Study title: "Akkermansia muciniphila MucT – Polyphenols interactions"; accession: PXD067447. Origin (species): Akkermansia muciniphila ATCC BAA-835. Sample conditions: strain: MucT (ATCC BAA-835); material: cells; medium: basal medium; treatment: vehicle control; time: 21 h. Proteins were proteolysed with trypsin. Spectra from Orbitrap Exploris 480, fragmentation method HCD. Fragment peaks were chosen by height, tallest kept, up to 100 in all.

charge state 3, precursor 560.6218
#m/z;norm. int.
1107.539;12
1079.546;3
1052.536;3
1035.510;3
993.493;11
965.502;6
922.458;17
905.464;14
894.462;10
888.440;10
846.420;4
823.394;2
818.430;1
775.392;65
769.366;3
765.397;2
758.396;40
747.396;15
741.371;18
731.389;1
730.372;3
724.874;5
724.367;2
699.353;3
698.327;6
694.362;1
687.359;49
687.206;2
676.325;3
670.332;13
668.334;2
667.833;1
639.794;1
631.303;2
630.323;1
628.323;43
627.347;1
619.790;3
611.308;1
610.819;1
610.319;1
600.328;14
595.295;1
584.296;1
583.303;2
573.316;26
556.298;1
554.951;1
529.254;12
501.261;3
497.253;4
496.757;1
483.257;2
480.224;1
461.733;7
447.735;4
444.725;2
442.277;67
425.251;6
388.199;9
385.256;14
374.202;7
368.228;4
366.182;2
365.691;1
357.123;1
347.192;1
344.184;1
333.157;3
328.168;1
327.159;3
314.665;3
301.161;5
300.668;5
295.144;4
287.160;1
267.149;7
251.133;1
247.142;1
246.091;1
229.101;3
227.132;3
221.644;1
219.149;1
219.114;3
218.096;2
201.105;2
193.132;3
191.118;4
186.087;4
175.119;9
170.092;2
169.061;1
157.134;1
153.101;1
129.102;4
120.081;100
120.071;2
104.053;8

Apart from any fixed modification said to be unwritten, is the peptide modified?
No modifications to list.

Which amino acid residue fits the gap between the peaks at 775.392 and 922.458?
Taking the difference yields 147.066, in agreement with phenylalanine (F), residue mass 147.068.

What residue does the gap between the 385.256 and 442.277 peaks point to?
The gap amounts to 57.021; the matching residue is glycine (G) at residue mass 57.021.

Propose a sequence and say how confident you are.
GSRPMVFFANMGPLR
Estimated probability: 0.99
Not ruled out: none

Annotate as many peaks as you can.
imm F 120.081 | y4 442.277 | b7 775.392 | y6 687.359 | b6 628.323 | y7 758.396 | y5 573.316 | y7-NH3 741.371 | b8 922.458 | a7 747.396 | y8 905.464 | a6 600.328 | y3 385.256 | y6-NH3 670.332 | b5 529.254 | b10 1107.539 | b9 993.493 | y8-NH3 888.440 | a8 894.462 | b7++ 388.199 | y1 175.119 | imm M 104.053 | int. FF-CO 267.149 | b8++ 461.733 | a9 965.502 | y4-NH3 425.251 | b3 301.161 | int. AN 186.087 | b9++ 497.253 | int. FF 295.144 | int. FA-CO 191.118 | y3-NH3 368.228 | y9 1052.536 | y3++ 193.132 | b11++ 619.790 | b6++ 314.665 | int. PM 229.101 | a10 1079.546 | int. FA 219.114 | int. FAN 333.157 | y9-NH3 1035.510 | a5 501.261 | int. NM-CO 218.096 | y8-NH3++ 444.725 | int. PM-CO 201.105 | int. FFA 366.182 | int. NM 246.091 | prec-NH3+++ 554.951 | y6++ 344.184 | int. PMV 328.168 | y5++ 287.160 | int. VF 247.142 | b12-NH3++ 639.794 | int. VF-CO 219.149 | y4++ 221.644 | int. FFAN 480.224

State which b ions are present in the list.
b3, b5, b6, b7, b8, b9, b10 and b11.

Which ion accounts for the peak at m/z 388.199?
Ion: b7++. m/z: 388.199. Corresponds to the first 7 residues (GSRPMVF), charge 2+.

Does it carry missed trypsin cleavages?
There are none.

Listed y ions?
y1, y3, y4, y5, y6, y7, y8 and y9.